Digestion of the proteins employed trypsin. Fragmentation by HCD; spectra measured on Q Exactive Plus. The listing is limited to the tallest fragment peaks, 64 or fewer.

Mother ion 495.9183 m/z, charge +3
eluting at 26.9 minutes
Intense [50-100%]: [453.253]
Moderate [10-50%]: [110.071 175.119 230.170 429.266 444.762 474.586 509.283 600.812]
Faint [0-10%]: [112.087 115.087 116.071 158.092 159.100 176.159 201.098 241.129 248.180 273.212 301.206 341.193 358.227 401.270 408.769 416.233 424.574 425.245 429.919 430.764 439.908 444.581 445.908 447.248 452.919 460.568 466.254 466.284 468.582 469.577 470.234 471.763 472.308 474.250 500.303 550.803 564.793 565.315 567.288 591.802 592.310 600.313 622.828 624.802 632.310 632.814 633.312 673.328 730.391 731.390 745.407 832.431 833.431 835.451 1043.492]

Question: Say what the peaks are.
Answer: 175.119 -> y1, 301.206 -> b1, 416.233 -> b2, 444.762 -> b4(2+), 509.283 -> b5(2+), 158.092 -> y1-17, 273.212 -> a1, 474.586 -> prec-64(3+), 112.087 -> R-17 immonium, 230.170 -> intact tag

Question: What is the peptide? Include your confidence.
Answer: [+229.1629]-ADK[+229.1629]DEM[+15.9949]M[+15.9949]R
Confidence in the match: 98%

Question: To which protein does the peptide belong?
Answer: Tyrosine-protein kinase ZAP-70 (Zap70, P43404), residues 377 to 384.

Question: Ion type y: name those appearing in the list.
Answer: y1.

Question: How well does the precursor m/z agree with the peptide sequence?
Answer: From the calculated m/z, 495.9196, an error of -2.6 ppm follows.

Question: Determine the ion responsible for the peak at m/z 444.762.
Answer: m/z 444.762 is labelled b4(2+), which refers to the first 4 residues (ADKD), charge 2+.